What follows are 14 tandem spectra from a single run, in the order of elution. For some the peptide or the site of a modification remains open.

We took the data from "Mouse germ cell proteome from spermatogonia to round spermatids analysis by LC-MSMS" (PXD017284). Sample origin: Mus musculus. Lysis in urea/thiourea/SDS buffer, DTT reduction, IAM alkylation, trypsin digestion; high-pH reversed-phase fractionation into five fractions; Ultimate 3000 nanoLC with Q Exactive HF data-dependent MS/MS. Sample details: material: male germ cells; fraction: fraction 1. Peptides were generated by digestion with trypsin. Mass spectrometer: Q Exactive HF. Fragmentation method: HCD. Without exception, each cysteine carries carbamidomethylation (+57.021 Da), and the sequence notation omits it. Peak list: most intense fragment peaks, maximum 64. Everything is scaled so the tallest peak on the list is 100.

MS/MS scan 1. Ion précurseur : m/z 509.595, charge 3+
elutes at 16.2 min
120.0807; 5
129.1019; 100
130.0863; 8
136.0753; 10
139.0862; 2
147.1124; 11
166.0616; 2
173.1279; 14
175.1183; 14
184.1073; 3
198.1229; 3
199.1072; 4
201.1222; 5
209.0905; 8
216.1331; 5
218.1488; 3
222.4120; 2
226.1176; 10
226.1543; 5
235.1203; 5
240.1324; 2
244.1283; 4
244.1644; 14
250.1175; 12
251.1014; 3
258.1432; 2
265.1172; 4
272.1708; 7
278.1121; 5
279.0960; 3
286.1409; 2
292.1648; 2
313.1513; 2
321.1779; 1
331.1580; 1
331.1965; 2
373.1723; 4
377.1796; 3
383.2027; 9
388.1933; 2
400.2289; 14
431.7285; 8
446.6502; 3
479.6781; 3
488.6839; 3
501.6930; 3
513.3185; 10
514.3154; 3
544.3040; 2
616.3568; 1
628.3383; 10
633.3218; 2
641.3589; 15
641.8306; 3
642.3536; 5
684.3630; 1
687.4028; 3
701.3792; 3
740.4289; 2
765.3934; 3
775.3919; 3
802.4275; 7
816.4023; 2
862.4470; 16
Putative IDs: {"DKEYKPHDIPQR via the M+1 peak": "almost certain"}
Matched intensity: 26% | Backbone bonds with an ion: 7 of 11 | Precursor neutral mass: 1525.763 Da (M+1 peak) | Order not shown by the fragments: D1-K2, Y4-K5, D8-I9, P10-Q11
Assignments: 136.08 is imm Y, 175.12 is y1, 216.13 is a2, 226.12 is b2-H2O, 244.13 is b2, 373.17 is b3, 383.20 is y6++, 400.23 is y3, 431.73 is y7++, 628.34 is y5, 641.83 is y10++, 765.39 is y6, 862.45 is y7

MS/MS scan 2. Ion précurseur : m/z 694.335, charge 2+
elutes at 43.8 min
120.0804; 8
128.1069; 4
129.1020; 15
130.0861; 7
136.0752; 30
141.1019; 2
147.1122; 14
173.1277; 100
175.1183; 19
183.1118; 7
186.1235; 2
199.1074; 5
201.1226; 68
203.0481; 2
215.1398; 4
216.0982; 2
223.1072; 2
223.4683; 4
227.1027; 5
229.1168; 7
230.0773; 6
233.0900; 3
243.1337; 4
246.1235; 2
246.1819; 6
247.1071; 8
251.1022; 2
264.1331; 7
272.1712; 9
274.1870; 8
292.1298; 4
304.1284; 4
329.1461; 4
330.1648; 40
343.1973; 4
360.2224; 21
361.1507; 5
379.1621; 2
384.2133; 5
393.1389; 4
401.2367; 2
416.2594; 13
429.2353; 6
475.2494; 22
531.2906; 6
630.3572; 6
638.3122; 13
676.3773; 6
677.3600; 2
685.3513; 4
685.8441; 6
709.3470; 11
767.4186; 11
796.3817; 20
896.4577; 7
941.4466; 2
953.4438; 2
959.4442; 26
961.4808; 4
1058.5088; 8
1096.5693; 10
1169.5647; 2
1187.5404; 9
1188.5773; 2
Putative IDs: {"SIEVYSAYN[Deamidated]NVK": "almost certain"}
Matched intensity: 70% | Backbone bonds with an ion: 10 of 11 | Precursor neutral mass: 1386.655 Da | Order not shown by the fragments: S1-I2
Assignments: 129.10 is y1-H2O, 130.09 is y1-NH3, 136.08 is imm Y, 147.11 is y1, 173.13 is a2, 183.11 is b2-H2O, 201.12 is b2, 215.14 is internal IE-CO, 223.11 is internal YS-CO, 229.12 is internal EV, 230.08 is internal N[Deamidated]N, 233.09 is internal YS-H2O, 243.13 is internal IE, 246.18 is y2, 251.10 is internal YS, 329.15 is internal N[Deamidated]NV, 330.16 is b3, 343.20 is y3-NH3, 360.22 is y3, 393.14 is internal YN[Deamidated]N, 401.24 is a4, 429.24 is b4, 475.25 is y4, 638.31 is y5, 709.35 is y6, 796.38 is y7, 959.44 is y8, 1058.51 is y9

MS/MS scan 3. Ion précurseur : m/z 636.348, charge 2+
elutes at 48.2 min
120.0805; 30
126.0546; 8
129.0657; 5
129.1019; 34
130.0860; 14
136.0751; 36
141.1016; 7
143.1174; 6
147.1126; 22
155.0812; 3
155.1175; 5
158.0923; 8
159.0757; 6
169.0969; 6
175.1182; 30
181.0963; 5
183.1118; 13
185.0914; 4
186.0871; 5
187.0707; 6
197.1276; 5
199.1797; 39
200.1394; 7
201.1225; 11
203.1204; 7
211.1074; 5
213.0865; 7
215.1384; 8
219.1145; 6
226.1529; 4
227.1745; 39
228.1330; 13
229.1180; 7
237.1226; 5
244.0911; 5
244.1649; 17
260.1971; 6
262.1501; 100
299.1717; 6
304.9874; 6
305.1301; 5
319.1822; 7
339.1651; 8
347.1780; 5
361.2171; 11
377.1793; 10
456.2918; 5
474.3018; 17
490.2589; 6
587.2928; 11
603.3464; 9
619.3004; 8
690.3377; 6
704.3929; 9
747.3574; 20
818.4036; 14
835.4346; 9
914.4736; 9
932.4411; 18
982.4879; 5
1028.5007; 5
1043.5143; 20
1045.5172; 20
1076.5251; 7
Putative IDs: {"ILLNAGAEIN[Deamidated]SR": "almost certain"}
Matched intensity: 47% | Backbone bonds with an ion: 10 of 11 | Precursor neutral mass: 1270.681 Da | Order not shown by the fragments: none
Assignments: 129.07 is internal AG, 158.09 is y1-NH3, 175.12 is y1, 186.09 is internal NA, 199.18 is a2, 200.14 is internal LN-CO, 201.12 is internal IN[Deamidated]-CO, 227.17 is b2, 228.13 is internal LN, 229.12 is internal IN[Deamidated], 262.15 is y2, 299.17 is internal LNA, 377.18 is y3, 490.26 is y4, 619.30 is y5, 690.34 is y6, 747.36 is y7, 818.40 is y8, 932.44 is y9, 1028.50 is y10-NH3, 1045.52 is y10

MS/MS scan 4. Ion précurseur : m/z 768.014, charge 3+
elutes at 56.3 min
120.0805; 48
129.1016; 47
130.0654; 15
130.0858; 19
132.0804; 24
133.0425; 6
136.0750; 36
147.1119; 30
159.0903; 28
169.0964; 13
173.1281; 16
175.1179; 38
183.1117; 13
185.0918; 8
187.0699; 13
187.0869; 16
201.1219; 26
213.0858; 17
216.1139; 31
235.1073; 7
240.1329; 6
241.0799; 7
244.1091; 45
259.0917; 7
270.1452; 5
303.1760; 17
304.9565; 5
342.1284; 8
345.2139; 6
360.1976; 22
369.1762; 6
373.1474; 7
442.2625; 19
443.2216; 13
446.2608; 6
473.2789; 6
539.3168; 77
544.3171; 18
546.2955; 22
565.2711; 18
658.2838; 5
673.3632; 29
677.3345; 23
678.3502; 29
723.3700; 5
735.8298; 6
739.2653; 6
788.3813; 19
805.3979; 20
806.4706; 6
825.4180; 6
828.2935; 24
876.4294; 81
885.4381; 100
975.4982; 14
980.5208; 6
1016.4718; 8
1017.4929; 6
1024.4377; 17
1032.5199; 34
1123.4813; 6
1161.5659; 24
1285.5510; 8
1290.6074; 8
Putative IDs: {"GLHEQIFGCGGEMPDEAAVQR via the M+1 peak": "almost certain"}
Matched intensity: 29% | Backbone bonds with an ion: 11 of 20 | Precursor neutral mass: 2301.020 Da (M+1 peak) | Order not shown by the fragments: G1-Q5, G8-E12, A18-V19
Assignments: 120.08 is imm F, 133.04 is imm C(cam), 175.12 is y1, 303.18 is y2, 342.13 is internal PDE, 443.22 is y8++, 473.28 is y4, 544.32 is y5, 565.27 is b5, 673.36 is y6, 678.35 is b6, 788.38 is y7, 825.42 is b7, 885.44 is y8, 1016.47 is y9, 1285.55 is b12

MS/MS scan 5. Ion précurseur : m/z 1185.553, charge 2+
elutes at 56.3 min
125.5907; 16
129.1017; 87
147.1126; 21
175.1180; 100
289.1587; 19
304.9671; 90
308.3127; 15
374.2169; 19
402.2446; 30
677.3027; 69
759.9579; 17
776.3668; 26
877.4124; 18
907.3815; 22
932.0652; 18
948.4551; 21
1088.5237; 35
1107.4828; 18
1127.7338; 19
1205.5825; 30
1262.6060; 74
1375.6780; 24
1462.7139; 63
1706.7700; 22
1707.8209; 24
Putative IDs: {"KYQNEEDSLGGSLATVCDINR via the M+1 peak": "almost certain"}
Matched intensity: 60% | Backbone bonds with an ion: 12 of 20 | Precursor neutral mass: 2369.091 Da (M+1 peak) | Order not shown by the fragments: K1-E5, E6-D7, G11-L13, C17-D18
Assignments: 175.12 is y1, 289.16 is y2, 402.24 is y3, 677.30 is y5, 776.37 is y6, 877.41 is y7, 907.38 is b7, 948.46 is y8, 1107.48 is b9, 1205.58 is y11, 1262.61 is y12, 1375.68 is y13, 1462.71 is y14, 1706.77 is y16

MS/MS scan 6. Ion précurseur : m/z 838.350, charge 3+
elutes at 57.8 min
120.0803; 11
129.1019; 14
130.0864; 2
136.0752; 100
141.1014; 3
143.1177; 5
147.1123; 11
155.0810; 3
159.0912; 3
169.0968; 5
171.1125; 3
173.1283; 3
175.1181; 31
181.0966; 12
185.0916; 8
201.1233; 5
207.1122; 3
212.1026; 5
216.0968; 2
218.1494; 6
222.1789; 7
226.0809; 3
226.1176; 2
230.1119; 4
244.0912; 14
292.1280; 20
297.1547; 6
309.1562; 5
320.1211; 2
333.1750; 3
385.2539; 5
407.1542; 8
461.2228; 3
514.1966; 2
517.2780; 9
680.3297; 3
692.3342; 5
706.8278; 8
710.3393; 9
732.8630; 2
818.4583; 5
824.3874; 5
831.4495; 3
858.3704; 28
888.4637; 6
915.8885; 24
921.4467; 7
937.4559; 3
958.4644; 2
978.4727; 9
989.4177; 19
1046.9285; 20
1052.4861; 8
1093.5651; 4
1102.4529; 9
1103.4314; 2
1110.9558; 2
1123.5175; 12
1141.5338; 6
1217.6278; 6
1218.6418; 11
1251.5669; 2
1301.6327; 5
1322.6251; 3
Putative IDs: {"GAYQDFN[Deamidated]GMDRDYGPGSYGGLDR via the M+1 peak": "highly likely"}
Matched intensity: 67% | Backbone bonds with an ion: 13 of 22 | Precursor neutral mass: 2512.028 Da (M+1 peak) | Order not shown by the fragments: G1-Y3, G8-D10, R11-D12, G16-S17, G19-D22
Assignments: 120.08 is imm F, 136.08 is imm Y, 143.12 is internal GL-CO, 155.08 is internal GP, 171.11 is internal GL, 175.12 is y1, 212.10 is internal GPG, 216.10 is internal QD-CO, 244.09 is internal QD, 292.13 is b3, 320.12 is internal FN[Deamidated]G, 407.15 is internal YQD, 461.22 is y9++, 517.28 is y5, 680.33 is y6, 706.83 is y13++, 824.39 is y8, 858.37 is y16++, 915.89 is y17++, 921.45 is y9, 978.47 is y10, 989.42 is y18++, 1046.93 is y19++, 1102.45 is y20-NH3++, 1103.43 is b21-NH3++, 1110.96 is y20++, 1123.52 is y11-H2O, 1141.53 is y11

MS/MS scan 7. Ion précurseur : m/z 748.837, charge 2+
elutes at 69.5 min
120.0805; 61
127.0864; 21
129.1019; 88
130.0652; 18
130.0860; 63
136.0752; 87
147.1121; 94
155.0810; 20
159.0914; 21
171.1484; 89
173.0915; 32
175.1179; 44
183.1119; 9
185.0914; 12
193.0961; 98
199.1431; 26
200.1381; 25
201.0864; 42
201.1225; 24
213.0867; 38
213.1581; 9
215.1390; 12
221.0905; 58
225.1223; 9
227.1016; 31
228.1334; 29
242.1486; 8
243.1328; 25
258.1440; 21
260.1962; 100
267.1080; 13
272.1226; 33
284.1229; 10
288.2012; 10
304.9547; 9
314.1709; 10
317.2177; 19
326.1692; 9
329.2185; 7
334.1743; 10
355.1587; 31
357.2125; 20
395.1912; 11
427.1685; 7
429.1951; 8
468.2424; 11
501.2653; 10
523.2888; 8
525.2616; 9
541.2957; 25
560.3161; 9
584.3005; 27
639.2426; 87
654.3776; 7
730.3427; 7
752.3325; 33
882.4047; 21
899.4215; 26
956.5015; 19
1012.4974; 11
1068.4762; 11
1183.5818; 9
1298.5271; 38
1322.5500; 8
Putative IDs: {"VVDDWANDGWGLK plus a sodium ion in place of a proton (+21.982 Da), site not determined": "highly likely"}
Precursor neutral mass: 1495.659 Da
Assignments: 129.10 is y1-H2O, 130.09 is y1-NH3, 147.11 is y1, 159.09 is imm W, 171.15 is a2, 199.14 is b2, 260.20 is y2, 314.17 is b3, 317.22 is y3, 429.20 is b4, 560.32 is y5, 882.40 is y8, 1068.48 is y9, 1298.53 is y11

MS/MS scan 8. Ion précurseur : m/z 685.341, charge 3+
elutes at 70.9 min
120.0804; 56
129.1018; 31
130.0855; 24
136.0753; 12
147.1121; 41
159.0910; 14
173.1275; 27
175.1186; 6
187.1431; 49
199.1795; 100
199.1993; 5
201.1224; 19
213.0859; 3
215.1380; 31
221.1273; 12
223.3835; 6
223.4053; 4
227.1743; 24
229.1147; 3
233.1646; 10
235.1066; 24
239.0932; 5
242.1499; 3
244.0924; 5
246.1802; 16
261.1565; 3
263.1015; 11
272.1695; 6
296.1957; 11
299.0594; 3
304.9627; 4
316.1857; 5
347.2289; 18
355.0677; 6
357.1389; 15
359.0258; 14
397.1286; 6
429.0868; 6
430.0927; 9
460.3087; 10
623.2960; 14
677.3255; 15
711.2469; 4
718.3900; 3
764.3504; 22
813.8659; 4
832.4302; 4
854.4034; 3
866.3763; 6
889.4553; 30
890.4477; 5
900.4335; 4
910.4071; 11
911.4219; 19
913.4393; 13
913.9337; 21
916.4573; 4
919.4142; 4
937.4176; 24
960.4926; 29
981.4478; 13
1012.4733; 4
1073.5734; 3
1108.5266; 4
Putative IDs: {"LISLTDENALAGNEELTVK plus an aluminium ion in place of three protons (+23.958 Da), site not determined": "highly likely"}
Precursor neutral mass: 2053.001 Da
Assignments: 129.10 is y1-H2O, 130.09 is y1-NH3, 147.11 is y1, 199.18 is a2, 227.17 is b2, 242.15 is internal LAG, 246.18 is y2, 296.20 is b3-H2O, 347.23 is y3, 460.31 is y4, 718.39 is y6, 832.43 is y7, 889.46 is y8, 910.41 is b8, 960.49 is y9, 981.45 is b9, 1073.57 is y10

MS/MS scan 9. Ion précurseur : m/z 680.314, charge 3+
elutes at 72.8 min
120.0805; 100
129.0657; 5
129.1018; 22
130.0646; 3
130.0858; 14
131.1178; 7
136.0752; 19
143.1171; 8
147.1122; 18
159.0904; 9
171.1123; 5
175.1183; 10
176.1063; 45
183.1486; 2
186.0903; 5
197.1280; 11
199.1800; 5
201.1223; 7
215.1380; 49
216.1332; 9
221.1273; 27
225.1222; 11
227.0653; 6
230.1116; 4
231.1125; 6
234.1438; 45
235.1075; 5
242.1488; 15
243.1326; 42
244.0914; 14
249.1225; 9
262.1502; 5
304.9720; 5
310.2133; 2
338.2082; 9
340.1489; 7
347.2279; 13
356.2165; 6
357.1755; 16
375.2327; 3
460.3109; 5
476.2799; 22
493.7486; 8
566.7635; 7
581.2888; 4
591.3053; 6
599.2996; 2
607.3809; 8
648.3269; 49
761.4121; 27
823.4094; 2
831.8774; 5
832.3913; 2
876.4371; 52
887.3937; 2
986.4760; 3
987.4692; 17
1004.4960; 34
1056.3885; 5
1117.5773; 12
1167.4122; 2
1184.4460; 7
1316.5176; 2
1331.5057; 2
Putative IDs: {"FTQDDYDRFEN[Deamidated]FLISK": "more likely than not"}
Precursor neutral mass: 2037.920 Da
Assignments: 120.08 is imm F, 129.10 is y1-H2O, 130.09 is y1-NH3, 136.08 is imm Y, 147.11 is y1, 216.13 is y2-H2O, 221.13 is a2, 231.11 is b2-H2O, 234.14 is y2, 249.12 is b2, 347.23 is y3, 460.31 is y4, 607.38 is y5, 831.88 is y13++, 887.39 is y14-NH3++

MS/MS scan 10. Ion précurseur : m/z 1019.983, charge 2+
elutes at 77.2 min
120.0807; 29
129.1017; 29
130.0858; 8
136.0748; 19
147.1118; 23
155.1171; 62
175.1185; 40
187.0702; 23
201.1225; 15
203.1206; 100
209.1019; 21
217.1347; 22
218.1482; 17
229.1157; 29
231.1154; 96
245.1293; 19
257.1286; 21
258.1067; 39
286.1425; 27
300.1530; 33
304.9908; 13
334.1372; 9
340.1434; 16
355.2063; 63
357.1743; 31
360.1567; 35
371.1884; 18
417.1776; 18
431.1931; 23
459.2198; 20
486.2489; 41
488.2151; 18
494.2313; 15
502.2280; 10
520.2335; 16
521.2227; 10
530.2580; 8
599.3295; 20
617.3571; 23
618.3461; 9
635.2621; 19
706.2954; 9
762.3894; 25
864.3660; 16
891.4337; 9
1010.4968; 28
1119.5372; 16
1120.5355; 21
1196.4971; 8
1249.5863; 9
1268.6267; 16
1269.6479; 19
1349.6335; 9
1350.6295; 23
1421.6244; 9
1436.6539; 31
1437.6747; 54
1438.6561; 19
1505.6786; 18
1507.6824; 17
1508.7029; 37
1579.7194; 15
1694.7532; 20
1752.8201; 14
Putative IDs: {"VMIDAASTEDLEYLMHAK via the M+2 peak": "almost certain"}
Matched intensity: 52% | Backbone bonds with an ion: 13 of 17 | Precursor neutral mass: 2037.951 Da (M+2 peak) | Order not shown by the fragments: V1-M2, I3-D4, T8-E9, D10-L11
Assignments: 129.10 is y1-H2O, 130.09 is y1-NH3, 136.07 is imm Y, 147.11 is y1, 201.12 is y2-NH3, 203.12 is a2, 218.15 is y2, 231.12 is b2, 258.11 is internal DAA, 300.15 is internal IDA, 340.14 is internal MHA, 355.21 is y3, 360.16 is internal MID, 371.19 is internal IDAA, 431.19 is internal MIDA, 459.22 is b4, 486.25 is y4, 521.22 is internal DLEY, 530.26 is b5, 599.33 is y5, 762.39 is y6, 891.43 is y7, 1119.54 is y9, 1120.54 is y9 M+1, 1349.63 is y11, 1350.63 is y11 M+1, 1436.65 is y12, 1438.66 is b13, 1507.68 is y13

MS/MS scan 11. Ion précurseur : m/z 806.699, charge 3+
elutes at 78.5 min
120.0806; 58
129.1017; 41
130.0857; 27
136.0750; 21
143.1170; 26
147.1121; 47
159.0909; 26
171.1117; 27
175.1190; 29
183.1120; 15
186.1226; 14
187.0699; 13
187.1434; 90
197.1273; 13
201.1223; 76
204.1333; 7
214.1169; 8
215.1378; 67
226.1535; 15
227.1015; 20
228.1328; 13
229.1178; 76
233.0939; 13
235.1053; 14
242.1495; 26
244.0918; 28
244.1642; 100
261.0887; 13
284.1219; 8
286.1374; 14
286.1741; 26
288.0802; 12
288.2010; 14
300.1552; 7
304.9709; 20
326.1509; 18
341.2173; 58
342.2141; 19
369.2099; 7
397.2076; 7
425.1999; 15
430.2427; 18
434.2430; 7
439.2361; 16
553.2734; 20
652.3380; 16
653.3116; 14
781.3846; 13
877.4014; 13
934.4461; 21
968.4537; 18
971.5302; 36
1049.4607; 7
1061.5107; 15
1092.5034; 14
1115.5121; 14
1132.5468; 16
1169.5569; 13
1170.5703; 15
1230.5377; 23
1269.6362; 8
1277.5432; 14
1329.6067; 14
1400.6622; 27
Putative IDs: {"EVMPPMINVEGGNDGGDQFWPK via the M+1 peak": "highly likely"}
Matched intensity: 42% | Backbone bonds with an ion: 8 of 21 | Precursor neutral mass: 2417.075 Da (M+1 peak) | Order not shown by the fragments: E1-V2, M3-E10, G11-N13, G16-F19
Assignments: 120.08 is imm F, 129.10 is y1-H2O, 130.09 is y1-NH3, 147.11 is y1, 159.09 is imm W, 201.12 is a2, 226.15 is y2-H2O, 229.12 is b2, 244.09 is internal EGG, 244.16 is y2, 286.14 is internal VEG, 326.15 is internal MPP, 430.24 is y3, 439.24 is internal PPMI, 553.27 is internal PPMIN, 877.40 is y7, 934.45 is y8, 1049.46 is y9, 1277.54 is y12

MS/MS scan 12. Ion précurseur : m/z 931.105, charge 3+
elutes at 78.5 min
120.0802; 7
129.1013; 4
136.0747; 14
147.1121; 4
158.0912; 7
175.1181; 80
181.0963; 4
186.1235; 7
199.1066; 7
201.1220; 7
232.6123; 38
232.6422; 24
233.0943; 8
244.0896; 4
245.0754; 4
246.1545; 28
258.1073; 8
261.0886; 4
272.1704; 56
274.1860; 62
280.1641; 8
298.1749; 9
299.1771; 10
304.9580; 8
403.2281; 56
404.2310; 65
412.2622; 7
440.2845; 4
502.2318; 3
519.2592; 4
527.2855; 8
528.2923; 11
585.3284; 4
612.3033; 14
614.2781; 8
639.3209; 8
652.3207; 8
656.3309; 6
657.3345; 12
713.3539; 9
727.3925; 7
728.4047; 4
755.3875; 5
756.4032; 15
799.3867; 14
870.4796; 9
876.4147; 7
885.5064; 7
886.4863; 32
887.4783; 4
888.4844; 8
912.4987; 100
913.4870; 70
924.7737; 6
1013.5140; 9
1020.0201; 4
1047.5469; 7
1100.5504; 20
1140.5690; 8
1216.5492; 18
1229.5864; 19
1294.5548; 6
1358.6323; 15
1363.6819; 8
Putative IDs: {"SGNQQVLTDVQNLVDESSYTPQDPR via the M+1 peak": "about even"}
Precursor neutral mass: 2790.293 Da (M+1 peak)
Assignments: 136.07 is imm Y, 158.09 is y1-NH3, 175.12 is y1, 272.17 is y2, 612.30 is y5, 614.28 is b6, 713.35 is y6, 876.41 is y7, 924.77 is parent-H2O+++, 1294.55 is y11

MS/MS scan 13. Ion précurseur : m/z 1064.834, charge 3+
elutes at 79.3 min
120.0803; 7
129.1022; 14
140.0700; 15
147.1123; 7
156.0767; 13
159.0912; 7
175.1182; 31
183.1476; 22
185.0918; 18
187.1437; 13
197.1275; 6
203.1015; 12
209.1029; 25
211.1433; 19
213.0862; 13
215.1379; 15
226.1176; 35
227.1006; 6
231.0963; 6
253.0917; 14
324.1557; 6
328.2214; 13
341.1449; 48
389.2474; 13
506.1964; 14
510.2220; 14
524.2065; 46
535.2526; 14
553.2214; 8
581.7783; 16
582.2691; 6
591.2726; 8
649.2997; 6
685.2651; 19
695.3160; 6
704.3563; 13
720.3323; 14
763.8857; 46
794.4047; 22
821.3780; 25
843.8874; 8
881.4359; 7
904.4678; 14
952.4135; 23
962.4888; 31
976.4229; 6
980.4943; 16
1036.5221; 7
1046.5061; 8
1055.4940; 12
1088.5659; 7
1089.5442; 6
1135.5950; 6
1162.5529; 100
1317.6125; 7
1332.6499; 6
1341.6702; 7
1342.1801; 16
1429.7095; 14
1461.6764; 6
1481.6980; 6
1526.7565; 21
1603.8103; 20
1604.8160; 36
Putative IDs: {"ETPQDWALLHSGPPEEELPLMTANCLDK via the M+1 peak": "highly likely"}
Matched intensity: 33% | Backbone bonds with an ion: 8 of 27 | Precursor neutral mass: 3191.480 Da (M+1 peak) | Order not shown by the fragments: E1-T2, P3-L18, P19-L20, C25-D27
Assignments: 129.10 is y1-H2O, 147.11 is y1, 159.09 is imm W, 203.10 is a2, 213.09 is b2-H2O, 231.10 is b2, 324.16 is internal PPE, 341.14 is internal PQD, 535.25 is y4, 553.22 is b5-H2O, 581.78 is y10++, 649.30 is y5, 695.32 is internal PPEEEL, 720.33 is y6, 821.38 is y7, 952.41 is y8, 1055.49 is b19-NH3++, 1162.55 is y10, 1317.61 is b12-H2O

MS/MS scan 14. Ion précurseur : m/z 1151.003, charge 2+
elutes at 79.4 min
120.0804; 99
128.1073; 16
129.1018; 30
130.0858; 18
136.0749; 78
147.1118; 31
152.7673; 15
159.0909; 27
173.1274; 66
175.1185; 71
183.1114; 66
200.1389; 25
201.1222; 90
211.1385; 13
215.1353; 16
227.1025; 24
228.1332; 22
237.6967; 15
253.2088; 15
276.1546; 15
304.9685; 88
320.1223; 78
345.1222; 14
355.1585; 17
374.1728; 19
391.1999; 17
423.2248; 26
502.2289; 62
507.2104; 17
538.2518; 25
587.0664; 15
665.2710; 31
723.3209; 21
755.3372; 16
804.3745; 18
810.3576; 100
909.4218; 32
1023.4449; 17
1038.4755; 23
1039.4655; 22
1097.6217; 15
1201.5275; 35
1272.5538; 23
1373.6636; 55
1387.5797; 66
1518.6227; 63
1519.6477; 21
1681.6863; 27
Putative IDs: {"VTVDGFYMDAYEVSNADFEK via the M+1 peak": "almost certain"}
Matched intensity: 59% | Backbone bonds with an ion: 14 of 19 | Precursor neutral mass: 2299.991 Da (M+1 peak) | Order not shown by the fragments: V1-T2, V3-F6, N15-A16
Assignments: 120.08 is imm F, 129.10 is y1-H2O, 130.09 is y1-NH3, 136.07 is imm Y, 147.11 is y1, 173.13 is a2, 183.11 is b2-H2O, 201.12 is b2, 276.15 is y2, 320.12 is internal DGF, 423.22 is y3, 538.25 is y4, 723.32 is y6, 810.36 is y7, 909.42 is y8, 1038.48 is y9, 1201.53 is y10, 1272.55 is y11, 1387.58 is y12, 1518.62 is y13, 1681.69 is y14